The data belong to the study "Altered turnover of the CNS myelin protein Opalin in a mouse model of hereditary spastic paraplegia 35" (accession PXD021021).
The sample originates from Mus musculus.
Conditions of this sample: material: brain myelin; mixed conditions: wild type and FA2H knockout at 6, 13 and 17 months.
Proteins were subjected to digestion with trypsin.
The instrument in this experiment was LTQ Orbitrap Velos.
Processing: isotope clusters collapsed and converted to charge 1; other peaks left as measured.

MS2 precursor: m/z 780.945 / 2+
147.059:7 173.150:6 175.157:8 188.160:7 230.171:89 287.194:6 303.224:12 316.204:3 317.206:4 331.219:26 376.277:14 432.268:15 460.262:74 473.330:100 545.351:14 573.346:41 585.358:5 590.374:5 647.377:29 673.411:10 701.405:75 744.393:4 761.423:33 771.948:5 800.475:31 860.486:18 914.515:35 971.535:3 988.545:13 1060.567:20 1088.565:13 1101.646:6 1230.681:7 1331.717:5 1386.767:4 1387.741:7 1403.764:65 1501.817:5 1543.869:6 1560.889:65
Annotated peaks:
376.277  y1
473.330  y2
647.377  y3
761.423  y4
860.486  y5
988.545  y6
1230.681  y8
331.219  b1
460.262  b2
573.346  b3
701.405  b4
800.475  b5
914.515  b6
1088.565  b7
744.393  y4-17
303.224  a1
432.268  a2
545.351  a3
673.411  a4
1060.567  a7
771.948  precursor-18^2
1560.889  precursor
230.171  intact tag
Putative peptide: [TMT6plex]-TEIQVNC[Propionamide]PK[TMT6plex]
Conf.: 99%
Chemical formula: C62[13C]8H119N15[15N]2O20S
Share of listed intensity explained: 83%
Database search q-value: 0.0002
Source protein: Synaptophysin-like protein 1 (Sypl1, O09117)
Position in protein: 58-66
Protein's organism: Mus musculus
Residues whose order the peaks leave open: none